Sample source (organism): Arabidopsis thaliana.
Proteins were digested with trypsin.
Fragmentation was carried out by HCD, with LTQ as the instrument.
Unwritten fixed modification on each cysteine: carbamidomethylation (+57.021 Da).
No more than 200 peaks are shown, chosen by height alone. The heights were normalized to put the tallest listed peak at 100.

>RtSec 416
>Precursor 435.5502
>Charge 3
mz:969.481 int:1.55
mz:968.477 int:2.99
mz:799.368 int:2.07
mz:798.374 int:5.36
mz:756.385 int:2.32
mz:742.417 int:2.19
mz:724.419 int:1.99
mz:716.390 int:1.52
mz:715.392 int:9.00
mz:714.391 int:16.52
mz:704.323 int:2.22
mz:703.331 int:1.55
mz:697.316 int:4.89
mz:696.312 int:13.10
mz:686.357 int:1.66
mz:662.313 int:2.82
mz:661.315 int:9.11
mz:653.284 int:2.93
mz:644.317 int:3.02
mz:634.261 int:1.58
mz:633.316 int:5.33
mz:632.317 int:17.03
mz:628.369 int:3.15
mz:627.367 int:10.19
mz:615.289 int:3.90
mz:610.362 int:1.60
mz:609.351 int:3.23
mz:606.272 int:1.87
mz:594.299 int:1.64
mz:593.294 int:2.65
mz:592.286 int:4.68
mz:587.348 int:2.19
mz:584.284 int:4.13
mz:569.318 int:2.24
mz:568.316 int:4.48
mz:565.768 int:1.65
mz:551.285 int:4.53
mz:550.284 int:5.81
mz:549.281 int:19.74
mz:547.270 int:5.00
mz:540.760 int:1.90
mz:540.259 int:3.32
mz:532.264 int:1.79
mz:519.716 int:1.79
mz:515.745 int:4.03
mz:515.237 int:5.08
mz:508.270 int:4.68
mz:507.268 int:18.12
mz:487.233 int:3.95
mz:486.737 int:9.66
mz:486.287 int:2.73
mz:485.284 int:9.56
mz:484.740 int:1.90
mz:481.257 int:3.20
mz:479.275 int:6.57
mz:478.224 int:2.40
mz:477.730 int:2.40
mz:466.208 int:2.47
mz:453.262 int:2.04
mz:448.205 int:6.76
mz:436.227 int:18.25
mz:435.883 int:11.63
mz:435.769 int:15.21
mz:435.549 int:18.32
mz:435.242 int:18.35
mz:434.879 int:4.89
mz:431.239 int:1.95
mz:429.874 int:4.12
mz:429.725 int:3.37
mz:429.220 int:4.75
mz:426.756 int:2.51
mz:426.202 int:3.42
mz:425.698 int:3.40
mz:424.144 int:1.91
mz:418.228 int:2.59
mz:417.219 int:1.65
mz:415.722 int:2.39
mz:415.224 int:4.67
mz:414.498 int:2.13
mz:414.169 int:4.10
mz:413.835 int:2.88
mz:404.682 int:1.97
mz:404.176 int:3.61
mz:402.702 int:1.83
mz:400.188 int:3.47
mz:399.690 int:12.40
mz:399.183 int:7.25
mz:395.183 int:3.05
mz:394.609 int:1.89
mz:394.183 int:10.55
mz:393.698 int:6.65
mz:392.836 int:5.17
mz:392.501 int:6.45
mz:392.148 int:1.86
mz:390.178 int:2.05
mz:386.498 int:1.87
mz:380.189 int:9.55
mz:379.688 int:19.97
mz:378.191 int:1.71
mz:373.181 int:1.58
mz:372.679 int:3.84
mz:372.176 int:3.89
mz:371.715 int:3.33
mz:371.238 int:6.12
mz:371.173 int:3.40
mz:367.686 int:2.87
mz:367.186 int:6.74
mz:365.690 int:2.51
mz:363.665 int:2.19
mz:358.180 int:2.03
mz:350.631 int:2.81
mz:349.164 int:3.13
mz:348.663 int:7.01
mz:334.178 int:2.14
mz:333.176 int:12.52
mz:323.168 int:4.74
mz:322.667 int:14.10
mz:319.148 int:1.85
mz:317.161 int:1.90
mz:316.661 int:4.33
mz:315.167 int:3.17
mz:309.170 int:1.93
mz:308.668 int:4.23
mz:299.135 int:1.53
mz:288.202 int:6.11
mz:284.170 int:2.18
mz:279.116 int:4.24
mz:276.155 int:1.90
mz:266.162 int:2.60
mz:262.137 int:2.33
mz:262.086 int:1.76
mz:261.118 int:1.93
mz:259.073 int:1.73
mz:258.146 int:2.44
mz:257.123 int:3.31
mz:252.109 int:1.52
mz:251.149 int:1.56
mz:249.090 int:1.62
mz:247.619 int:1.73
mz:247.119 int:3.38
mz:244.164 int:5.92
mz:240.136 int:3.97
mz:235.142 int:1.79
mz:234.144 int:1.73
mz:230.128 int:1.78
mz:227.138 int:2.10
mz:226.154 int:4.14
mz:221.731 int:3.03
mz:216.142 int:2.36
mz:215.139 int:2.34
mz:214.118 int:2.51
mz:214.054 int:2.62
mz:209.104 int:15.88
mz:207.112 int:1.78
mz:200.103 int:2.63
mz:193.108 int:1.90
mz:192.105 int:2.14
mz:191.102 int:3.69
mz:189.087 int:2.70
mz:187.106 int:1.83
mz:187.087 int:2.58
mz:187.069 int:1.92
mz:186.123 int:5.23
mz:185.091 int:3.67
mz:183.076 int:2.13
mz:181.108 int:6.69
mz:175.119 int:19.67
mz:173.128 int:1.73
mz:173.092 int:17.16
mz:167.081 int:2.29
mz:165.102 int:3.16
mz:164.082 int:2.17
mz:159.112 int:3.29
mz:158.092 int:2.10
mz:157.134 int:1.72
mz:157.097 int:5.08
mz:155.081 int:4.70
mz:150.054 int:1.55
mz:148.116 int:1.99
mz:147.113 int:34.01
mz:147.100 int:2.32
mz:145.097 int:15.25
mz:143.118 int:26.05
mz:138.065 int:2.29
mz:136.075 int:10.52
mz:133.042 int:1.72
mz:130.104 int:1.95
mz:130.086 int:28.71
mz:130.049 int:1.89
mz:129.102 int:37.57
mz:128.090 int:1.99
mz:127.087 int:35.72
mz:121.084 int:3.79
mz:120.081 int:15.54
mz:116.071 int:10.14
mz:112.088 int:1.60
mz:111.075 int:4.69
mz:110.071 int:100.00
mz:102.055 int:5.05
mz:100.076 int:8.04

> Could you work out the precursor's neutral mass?
From (m/z − 1.00728) × 3 we get 1303.629 Da.

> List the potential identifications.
{"HAQGIHNVDGEK": "99%"}

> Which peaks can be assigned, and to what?
102.055 (E immonium); 110.071 (H immonium); 111.075 (H immonium+i); 129.102 (y1-H2O); 130.086 (y1-NH3); 130.104 (y1-H2O+i); 147.113 (y1); 148.116 (y1+i); 181.108 (a2); 186.123 (NV-CO internal); 187.069 (GE internal); 200.103 (AQ internal); 209.104 (b2); 214.118 (NV internal); 251.149 (IH internal); 252.109 (HN internal); 257.123 (AQG internal); 258.146 (y2-H2O); 276.155 (y2); 315.167 (y3-H2O); 319.148 (b3-H2O); 322.667 (b6^2); 323.168 (b6^2+i); 333.176 (y3); 334.178 (y3+i); 371.173 (b7-NH3^2); 379.688 (b7^2); 380.189 (b7^2+i); 394.183 (b4); 395.183 (b4+i); 399.690 (y7^2); 400.188 (y7^2+i); 429.220 (b8^2); 429.725 (b8^2+i); 429.874 (precursor-NH3^3); 435.549 (precursor^3); 435.883 (precursor^3+i); 436.227 (QGIH internal); 448.205 (y4); 466.208 (HNVD internal); 477.730 (b9-H2O^2); 478.224 (b9-NH3^2); 479.275 (a5); 484.740 (y9^2); 486.737 (b9^2); 507.268 (b5); 508.270 (b5+i); 540.259 (y10-NH3^2); 540.760 (y10-NH3^2+i); 547.270 (y5); 584.284 (y11^2); 661.315 (y6); 662.313 (y6+i); 798.374 (y7); 968.477 (y9); 969.481 (y9+i)

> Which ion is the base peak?
Peak m/z 110.071 -> H immonium: the immonium ion of histidine.

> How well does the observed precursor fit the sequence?
Calculation gives m/z 435.5496, hence an error of +1.4 ppm.

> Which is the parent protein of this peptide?
Phosphoglycerate mutase-like protein 1 (At5g64460, Q9FGF0), residues 23 to 34.

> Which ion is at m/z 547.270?
The peak at m/z 547.270 belongs to y5, i.e. the last 5 residues (VDGEK), charge 1+.